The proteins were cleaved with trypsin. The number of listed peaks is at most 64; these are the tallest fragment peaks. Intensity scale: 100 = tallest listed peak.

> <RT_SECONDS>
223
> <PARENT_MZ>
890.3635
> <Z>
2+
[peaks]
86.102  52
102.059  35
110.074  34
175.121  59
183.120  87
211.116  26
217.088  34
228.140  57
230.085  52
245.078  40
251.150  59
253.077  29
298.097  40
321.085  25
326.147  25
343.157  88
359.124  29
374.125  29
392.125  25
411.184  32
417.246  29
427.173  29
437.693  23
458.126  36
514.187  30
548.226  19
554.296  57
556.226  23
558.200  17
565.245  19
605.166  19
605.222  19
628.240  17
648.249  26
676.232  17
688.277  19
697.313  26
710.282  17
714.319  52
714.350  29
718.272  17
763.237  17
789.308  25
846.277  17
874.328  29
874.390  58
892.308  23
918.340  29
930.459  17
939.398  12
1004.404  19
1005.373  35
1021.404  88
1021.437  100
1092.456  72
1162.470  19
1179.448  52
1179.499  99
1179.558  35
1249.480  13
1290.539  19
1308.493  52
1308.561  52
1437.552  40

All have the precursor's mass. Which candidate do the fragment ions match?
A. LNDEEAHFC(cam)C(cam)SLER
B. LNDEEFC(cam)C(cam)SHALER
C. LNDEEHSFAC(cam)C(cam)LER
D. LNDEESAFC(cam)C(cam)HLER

Choose D, LNDEESAFC(cam)C(cam)HLER.

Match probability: 99%
Ion assignments: H immonium 110.07 | y1 175.12 | b2-17 211.12 | b2 228.14 | internal-DE 245.08 | internal-HL 251.15 | internal-C(cam)H 298.10 | b3-17 326.15 | b3 343.16 | internal-NDE 359.12 | internal-DEE 374.13 | internal-C(cam)HL 411.18 | y3 417.25 | internal-C(cam)C(cam)H 458.13 | y4 554.30 | b6 688.28 | y5-17 697.31 | y11-18^2 710.28 | y5 714.35 | y6 874.39 | y7-17 1004.40 | y7 1021.44 | y8 1092.46 | y9-17 1162.47 | y9 1179.50 | y10-18 1290.54 | y10 1308.56 | y11 1437.55